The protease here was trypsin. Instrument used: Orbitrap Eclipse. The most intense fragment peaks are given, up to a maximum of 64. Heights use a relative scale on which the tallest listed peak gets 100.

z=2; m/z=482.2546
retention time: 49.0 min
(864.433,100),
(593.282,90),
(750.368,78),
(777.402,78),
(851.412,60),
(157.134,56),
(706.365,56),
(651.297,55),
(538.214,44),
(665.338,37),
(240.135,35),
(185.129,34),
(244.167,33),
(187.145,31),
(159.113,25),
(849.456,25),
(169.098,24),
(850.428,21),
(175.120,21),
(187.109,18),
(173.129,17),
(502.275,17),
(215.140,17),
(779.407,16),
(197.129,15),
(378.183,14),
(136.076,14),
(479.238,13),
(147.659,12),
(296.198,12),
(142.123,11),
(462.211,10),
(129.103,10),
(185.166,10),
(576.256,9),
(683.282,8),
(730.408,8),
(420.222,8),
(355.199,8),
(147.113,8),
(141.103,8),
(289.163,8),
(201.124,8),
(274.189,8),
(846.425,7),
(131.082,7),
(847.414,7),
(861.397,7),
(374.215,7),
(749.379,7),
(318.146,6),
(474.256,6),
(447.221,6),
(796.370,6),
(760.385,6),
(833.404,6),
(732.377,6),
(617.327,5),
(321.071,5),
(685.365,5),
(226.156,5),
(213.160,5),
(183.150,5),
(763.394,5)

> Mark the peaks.
- 175.120: y1
- 289.163: y2
- 479.238: y3
- 593.282: y4
- 706.365: y5
- 777.402: y6
- 864.433: y7
- 187.109: b2
- 462.211: y3-NH3
- 576.256: y4-NH3
- 846.425: y7-H2O
- 847.414: y7-NH3
- 169.098: b2-H2O
- 240.135: b3-H2O
- 159.113: a2

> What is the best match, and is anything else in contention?
#1 VSAINW(kyn)NR (prob. 90%)

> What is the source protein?
Ribonucleoside-diphosphate reductase subunit beta nrdF2 (nrdF2, P9WH71), residues 11 to 18.

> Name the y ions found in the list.
y1, y2, y3, y4, y5, y6 and y7.